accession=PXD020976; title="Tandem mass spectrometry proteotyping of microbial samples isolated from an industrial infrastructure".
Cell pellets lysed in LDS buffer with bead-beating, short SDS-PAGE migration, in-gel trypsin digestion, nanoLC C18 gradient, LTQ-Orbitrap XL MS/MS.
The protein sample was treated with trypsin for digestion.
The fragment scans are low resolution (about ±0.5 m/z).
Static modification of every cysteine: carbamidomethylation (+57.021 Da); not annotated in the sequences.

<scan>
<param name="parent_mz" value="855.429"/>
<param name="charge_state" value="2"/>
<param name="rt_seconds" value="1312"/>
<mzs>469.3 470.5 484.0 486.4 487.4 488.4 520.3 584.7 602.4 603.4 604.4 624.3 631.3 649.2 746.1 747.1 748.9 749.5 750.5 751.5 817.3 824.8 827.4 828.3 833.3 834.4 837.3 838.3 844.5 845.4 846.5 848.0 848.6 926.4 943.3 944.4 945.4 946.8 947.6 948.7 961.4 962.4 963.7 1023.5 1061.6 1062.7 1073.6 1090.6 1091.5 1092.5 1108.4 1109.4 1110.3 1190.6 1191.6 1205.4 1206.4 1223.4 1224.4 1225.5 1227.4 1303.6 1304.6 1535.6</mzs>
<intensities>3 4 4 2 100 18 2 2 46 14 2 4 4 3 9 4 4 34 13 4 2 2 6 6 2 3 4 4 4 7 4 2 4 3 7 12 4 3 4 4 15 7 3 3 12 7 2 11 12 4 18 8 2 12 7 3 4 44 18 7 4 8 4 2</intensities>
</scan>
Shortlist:
* YGSVLENVVFDPNTR, probability 99%
Mods: none; Chemical formula: C76H116N20O25; Bonds covered: 6 of 14; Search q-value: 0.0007; From protein: Phosphoenolpyruvate carboxykinase (ATP) (LEL_02854, A0A162KSX6); Protein positions: 348-362; Observed mass: 1708.843 Da
Peak labels:
469.3: y4-H2O
487.4: y4
488.4: y4 isotope
520.3: b5
602.4: y5
603.4: y5 isotope
631.3: b6-H2O
749.5: y6
750.5: y6 isotope
834.4: a8
844.5: b8-H2O
845.4: b8-NH3
944.4: b9-NH3
945.4: b9-NH3 isotope
947.6: y8
961.4: b9
962.4: b9 isotope
1061.6: y9
1062.7: y9 isotope
1090.6: b10-H2O
1091.5: b10-NH3
1092.5: b10-NH3 isotope
1108.4: b10
1109.4: b10 isotope
1190.6: y10
1191.6: y10 isotope
1206.4: b11-NH3
1223.4: b11
1224.4: b11 isotope